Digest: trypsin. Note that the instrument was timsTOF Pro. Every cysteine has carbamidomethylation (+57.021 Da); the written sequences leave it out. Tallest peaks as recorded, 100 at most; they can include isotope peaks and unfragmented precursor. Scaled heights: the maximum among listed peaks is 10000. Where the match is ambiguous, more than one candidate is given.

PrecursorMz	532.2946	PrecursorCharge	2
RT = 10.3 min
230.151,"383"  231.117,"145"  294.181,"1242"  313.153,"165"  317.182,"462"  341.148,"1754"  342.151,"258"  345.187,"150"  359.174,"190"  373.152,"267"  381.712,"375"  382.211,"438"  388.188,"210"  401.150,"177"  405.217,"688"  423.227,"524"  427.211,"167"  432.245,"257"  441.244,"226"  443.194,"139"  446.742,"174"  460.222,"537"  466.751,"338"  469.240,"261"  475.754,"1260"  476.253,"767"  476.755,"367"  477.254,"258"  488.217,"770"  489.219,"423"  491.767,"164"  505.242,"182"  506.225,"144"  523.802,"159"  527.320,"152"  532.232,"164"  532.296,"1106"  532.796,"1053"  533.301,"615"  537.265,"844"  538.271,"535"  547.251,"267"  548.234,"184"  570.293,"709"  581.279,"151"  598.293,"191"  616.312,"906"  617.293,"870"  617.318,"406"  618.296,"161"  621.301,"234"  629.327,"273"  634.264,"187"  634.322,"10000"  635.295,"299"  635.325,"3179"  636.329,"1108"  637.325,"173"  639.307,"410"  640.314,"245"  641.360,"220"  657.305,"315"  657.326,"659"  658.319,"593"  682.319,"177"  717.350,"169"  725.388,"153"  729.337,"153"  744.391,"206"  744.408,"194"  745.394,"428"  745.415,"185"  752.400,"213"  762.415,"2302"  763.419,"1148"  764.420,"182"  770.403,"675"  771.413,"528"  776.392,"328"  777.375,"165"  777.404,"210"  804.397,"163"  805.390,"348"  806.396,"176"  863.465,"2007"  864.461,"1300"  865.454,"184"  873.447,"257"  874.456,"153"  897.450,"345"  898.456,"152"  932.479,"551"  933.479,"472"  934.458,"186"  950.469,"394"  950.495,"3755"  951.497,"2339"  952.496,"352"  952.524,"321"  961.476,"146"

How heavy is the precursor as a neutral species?
Mass (neutral) 1062.575 Da, computed as (m/z − 1.00728) × 2.

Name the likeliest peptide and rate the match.
* ISTKPNEFK (prob. 0.99)

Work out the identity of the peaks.
230.151: int(TK); 294.181: y2; 317.182: int(STK); 341.148: int(PNE); 342.151: int(PNE) iso1; 381.712: y6(2+); 405.217: y3-H2O; 423.227: y3; 441.244: int(TKPN); 466.751: y8-H2O(2+); 469.240: int(KPNE); 475.754: y8(2+); 476.253: y8(2+) iso1; 476.755: y8(2+) iso2; 477.254: y8(2+) iso3; 488.217: int(PNEF); 489.219: int(PNEF) iso1; 527.320: b5; 532.296: p(2+); 532.796: p(2+) iso1; 533.301: p(2+) iso2; 537.265: y4; 538.271: y4 iso1; 616.312: y5-H2O; 617.293: y5-NH3; 617.318: y5-H2O iso1; 618.296: y5-NH3 iso1; 634.322: y5; 635.325: y5 iso1; 636.329: y5 iso2; 641.360: b6; 744.408: y6-H2O; 745.394: y6-NH3; 745.415: y6-H2O iso1; 752.400: b7-H2O; 762.415: y6; 763.419: y6 iso1; 764.420: y6 iso2; 770.403: b7; 863.465: y7; 864.461: y7 iso1; 932.479: y8-H2O; 933.479: y8-H2O iso1; 950.495: y8; 951.497: y8 iso1; 952.496: y8 iso2